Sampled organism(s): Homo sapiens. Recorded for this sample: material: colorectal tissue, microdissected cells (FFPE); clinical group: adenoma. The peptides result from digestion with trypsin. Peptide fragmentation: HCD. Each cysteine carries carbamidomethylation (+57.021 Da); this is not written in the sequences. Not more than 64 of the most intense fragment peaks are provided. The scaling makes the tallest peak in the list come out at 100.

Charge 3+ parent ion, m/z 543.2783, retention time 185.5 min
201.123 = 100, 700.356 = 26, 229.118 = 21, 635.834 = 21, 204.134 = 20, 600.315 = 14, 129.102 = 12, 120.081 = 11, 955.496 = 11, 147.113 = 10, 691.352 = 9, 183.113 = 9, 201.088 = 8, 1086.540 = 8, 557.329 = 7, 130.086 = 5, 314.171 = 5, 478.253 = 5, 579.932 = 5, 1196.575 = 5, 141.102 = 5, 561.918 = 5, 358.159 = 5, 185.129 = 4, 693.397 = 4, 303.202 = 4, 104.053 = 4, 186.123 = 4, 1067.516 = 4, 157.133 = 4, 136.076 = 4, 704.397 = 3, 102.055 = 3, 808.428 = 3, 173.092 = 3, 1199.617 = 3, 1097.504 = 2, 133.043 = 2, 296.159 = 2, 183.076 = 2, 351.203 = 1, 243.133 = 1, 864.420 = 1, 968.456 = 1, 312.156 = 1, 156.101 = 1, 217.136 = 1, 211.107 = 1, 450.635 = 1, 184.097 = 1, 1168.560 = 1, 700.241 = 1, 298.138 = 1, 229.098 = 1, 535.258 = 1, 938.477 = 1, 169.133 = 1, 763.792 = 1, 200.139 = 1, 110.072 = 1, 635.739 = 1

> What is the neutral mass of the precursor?
Computed: 1626.813 Da. Method: (m/z − 1.00728) × 3.

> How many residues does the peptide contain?
Its length is 14 residues.

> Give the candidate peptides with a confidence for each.
DLEALMFDRSFVGK (confidence 0.99)

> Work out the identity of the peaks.
102.055 is imm. E, 104.053 is imm. M, 120.081 is imm. F, 129.102 is y1-H2O, 130.086 is y1-NH3, 147.113 is y1, 157.133 is internal AL-CO, 173.092 is internal EA-CO, 183.076 is internal EA-H2O, 185.129 is internal AL, 186.123 is y2-H2O, 201.088 is internal EA, 201.123 is a2, 204.134 is y2, 211.107 is b2-H2O, 229.118 is b2, 243.133 is internal LE, 296.159 is internal LEA-H2O, 303.202 is y3, 314.171 is internal LEA, 358.159 is b3, 478.253 is y8++, 535.258 is y9-NH3++, 600.315 is y10++, 635.834 is y11++, 691.352 is y12-H2O++, 693.397 is y6, 700.356 is y12++, 808.428 is y7, 938.477 is y8-NH3, 955.496 is y8, 1086.540 is y9, 1199.617 is y10

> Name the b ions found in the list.
b2 and b3.